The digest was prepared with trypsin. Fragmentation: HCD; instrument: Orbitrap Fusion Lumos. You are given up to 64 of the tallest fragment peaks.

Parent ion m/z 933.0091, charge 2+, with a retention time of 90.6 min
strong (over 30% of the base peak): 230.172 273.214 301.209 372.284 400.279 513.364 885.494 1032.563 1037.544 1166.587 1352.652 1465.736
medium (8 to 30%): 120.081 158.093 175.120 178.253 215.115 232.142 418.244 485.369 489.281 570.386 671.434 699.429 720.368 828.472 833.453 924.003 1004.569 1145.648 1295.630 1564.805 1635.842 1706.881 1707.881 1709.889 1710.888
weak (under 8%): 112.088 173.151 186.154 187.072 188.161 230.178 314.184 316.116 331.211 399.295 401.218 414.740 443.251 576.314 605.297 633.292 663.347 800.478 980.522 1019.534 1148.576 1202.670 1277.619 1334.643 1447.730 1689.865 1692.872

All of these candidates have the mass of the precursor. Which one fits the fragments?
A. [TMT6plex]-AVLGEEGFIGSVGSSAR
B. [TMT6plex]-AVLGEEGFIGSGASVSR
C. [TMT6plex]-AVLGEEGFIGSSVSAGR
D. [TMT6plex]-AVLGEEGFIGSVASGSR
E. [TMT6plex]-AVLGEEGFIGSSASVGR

Candidate E, [TMT6plex]-AVLGEEGFIGSSASVGR. Matched ions (b and y): 22 for A, 22 for B, 24 for C, 22 for D and 26 for E.

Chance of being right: 99%
Peak labels: 112.088 -> imm(R-NH3), 120.081 -> imm(F), 158.093 -> y1-NH3, 175.120 -> y1, 187.072 -> int(GE), 215.115 -> y2-NH3, 230.172 -> cleaved tag, 232.142 -> y2, 273.214 -> a1, 301.209 -> b1, 314.184 -> y3-NH3, 316.116 -> int(GEE), 331.211 -> y3, 372.284 -> a2, 400.279 -> b2, 401.218 -> y4-NH3, 418.244 -> y4, 485.369 -> a3, 489.281 -> y5, 513.364 -> b3, 570.386 -> b4, 576.314 -> y6, 663.347 -> y7, 671.434 -> a5, 699.429 -> b5, 720.368 -> y8, 800.478 -> a6, 828.472 -> b6, 833.453 -> y9, 885.494 -> b7, 924.003 -> precursor-H2O^2, 980.522 -> y10, 1004.569 -> a8, 1019.534 -> y11-H2O, 1032.563 -> b8, 1037.544 -> y11, 1145.648 -> b9, 1148.576 -> y12-H2O, 1166.587 -> y12, 1202.670 -> b10, 1277.619 -> y13-H2O, 1295.630 -> y13, 1334.643 -> y14-H2O, 1352.652 -> y14, 1447.730 -> y15-H2O, 1465.736 -> y15, 1564.805 -> y16